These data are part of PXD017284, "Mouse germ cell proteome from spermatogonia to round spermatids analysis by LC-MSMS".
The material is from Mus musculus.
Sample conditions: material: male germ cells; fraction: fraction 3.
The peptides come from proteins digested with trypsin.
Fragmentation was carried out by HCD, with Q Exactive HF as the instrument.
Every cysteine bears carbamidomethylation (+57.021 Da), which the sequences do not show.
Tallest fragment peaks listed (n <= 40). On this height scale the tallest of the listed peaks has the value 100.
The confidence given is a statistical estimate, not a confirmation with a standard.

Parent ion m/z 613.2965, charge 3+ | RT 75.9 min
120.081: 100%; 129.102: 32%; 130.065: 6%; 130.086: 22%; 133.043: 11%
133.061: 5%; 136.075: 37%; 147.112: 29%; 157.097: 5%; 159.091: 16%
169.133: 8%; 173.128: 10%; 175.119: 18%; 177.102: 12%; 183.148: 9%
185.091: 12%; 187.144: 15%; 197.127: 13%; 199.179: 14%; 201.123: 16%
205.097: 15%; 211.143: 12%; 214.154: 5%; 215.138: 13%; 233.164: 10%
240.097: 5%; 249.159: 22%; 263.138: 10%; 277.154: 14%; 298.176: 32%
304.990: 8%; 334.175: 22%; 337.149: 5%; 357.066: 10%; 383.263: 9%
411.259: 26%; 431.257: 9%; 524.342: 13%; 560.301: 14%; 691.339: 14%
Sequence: SPLIIFSDCNMENAVK
Probability correct: 99%
PTMs: only the fixed ones; Elemental formula: C79H128N20O26S2; Monoisotopic mass: 1836.8750 Da; Mass error: -4.0 ppm; Intensity explained: 53%; Bond coverage: 8 of 15; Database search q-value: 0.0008; Protein: 4-trimethylaminobutyraldehyde dehydrogenase (Aldh9a1, Q9JLJ2); Position in protein: 259-274; Organism: Mus musculus; Measured neutral mass: 1836.868 Da; Order not fixed by the main ion series: S1-P2, F6-N10, N13-V15
Fragment ions:
120.081: 100% imm. F; 129.102: 32% y1-H2O+; 130.065: 6% ?; 130.086: 22% y1-NH3+; 133.043: 11% imm. C(cam)
133.061: 5% ?; 136.075: 37% ?; 147.112: 29% y1+; 157.097: 5% a2+; 159.091: 16% ?
169.133: 8% ?; 173.128: 10% ?; 175.119: 18% ?; 177.102: 12% ?; 183.148: 9% int PL-CO
185.091: 12% b2+; 187.144: 15% ?; 197.127: 13% ?; 199.179: 14% ?; 201.123: 16% ?
205.097: 15% ?; 211.143: 12% int PL; 214.154: 5% ?; 215.138: 13% ?; 233.164: 10% ?
240.097: 5% ?; 249.159: 22% ?; 263.138: 10% ?; 277.154: 14% ?; 298.176: 32% b3+
304.990: 8% ?; 334.175: 22% ?; 337.149: 5% ?; 357.066: 10% ?; 383.263: 9% a4+
411.259: 26% b4+; 431.257: 9% y4+; 524.342: 13% b5+; 560.301: 14% y5+; 691.339: 14% y6+